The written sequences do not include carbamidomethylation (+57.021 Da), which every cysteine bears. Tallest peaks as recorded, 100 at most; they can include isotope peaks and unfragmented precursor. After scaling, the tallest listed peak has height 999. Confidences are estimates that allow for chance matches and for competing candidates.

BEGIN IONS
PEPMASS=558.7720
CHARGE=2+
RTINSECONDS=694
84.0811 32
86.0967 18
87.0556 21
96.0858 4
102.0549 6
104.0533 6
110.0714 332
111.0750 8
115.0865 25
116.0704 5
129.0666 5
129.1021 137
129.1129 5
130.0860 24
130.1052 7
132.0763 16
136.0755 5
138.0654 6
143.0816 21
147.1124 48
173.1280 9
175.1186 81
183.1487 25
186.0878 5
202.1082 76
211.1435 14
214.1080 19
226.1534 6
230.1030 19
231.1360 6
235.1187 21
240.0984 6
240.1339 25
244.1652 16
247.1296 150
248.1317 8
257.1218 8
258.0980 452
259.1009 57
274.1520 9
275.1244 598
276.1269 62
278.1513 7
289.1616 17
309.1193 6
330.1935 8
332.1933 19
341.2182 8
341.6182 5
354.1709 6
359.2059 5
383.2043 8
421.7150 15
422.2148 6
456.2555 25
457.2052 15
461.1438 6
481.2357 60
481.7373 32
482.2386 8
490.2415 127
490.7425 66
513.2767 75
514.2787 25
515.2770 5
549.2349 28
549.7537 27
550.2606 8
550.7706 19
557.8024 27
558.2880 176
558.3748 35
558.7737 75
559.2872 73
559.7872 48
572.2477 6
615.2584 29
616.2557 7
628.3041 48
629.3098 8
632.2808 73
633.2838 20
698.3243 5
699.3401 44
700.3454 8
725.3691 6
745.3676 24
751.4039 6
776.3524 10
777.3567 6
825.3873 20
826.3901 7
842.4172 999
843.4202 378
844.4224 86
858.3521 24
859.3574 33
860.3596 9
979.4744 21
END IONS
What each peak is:
ion	m/z
y1 +R	175.1186
y5	632.2808
y6 +I	745.3676
y7 +P	842.4172
y7^2	421.7150
y8 +H	979.4744
y8^2	490.2415
b2 +HH	275.1244
y5-17	615.2584
y7-17	825.3873
y8-18^2	481.2357
b3-18	354.1709
a2	247.1296
parent^2	558.7737
internal PI-28	183.1487
internal PI	211.1435
internal HP	235.1187
immonium L/I	86.0967
immonium E	102.0549
immonium H	110.0714
immonium R	129.1129
immonium H isotope	111.0750
a2 isotope	248.1317
b2 isotope	276.1269
y7^2 isotope	422.2148
y8-18^2 isotope	481.7373
y8-18^2 2nd isotope	482.2386
y8^2 isotope	490.7425
y5 isotope	633.2838
y7-17 isotope	826.3901
y7 isotope	843.4202
y7 2nd isotope	844.4224
Best match: HHPIPCAER, confident
Molecular formula: C47H73N17O13S
Calculated mass: 1115.5294 Da
Intensity explained: 63%
Backbone bonds with an ion: 5 of 8

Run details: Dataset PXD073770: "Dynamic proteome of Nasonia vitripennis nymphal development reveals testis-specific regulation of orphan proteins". The sample was sourced from Nasonia vitripennis. Proteins were digested with trypsin. Instrument | Q Exactive HF.